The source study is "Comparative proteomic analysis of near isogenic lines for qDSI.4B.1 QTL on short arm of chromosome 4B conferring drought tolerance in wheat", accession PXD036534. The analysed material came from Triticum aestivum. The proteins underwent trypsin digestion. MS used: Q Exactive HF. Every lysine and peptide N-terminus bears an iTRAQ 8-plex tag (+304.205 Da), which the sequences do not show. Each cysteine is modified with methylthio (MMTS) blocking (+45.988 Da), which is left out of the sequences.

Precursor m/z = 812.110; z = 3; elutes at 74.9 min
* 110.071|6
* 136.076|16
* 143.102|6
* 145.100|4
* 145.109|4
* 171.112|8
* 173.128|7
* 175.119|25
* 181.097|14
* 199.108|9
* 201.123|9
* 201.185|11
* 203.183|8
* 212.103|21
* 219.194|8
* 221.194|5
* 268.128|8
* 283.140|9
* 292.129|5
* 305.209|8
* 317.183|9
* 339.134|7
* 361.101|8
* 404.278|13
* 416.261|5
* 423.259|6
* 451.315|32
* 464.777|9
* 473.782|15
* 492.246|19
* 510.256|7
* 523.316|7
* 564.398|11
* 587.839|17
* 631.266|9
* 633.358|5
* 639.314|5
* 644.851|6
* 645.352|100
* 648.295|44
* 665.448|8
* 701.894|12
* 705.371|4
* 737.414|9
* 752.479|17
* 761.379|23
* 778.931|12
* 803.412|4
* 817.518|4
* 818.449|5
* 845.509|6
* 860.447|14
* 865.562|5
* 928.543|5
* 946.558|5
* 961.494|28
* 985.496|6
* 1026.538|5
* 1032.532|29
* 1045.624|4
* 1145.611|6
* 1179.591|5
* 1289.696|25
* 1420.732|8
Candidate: GRDIVTVEDIATVIPNCLR (almost certain)
Calculated monoisotopic mass: 2433.3027 Da
Explained intensity: 62%
Bonds covered: 12 of 18
Measured neutral mass: 2433.308 Da
Interpreted peaks:
b9++ 645.352
y5 648.295
y9 1032.532
y8 961.494
y1 175.119
b9 1289.696
y6 761.379
int. PN 212.103
b8++ 587.839
b6++ 473.782
y7 860.447
b10++ 701.894
b12-H2O++ 778.931
b11++ 737.414
b3++ 317.183
int. VT 201.123
b6-H2O++ 464.777
y5-NH3 631.266
cleaved tag 305.209
int. PNC 361.101
int. VT-CO 173.128
b7++ 523.316
b5++ 423.259
y10 1145.611
b5 845.509
b6 946.558
b6-H2O 928.543
b3 633.358
a5 817.518
b7 1045.624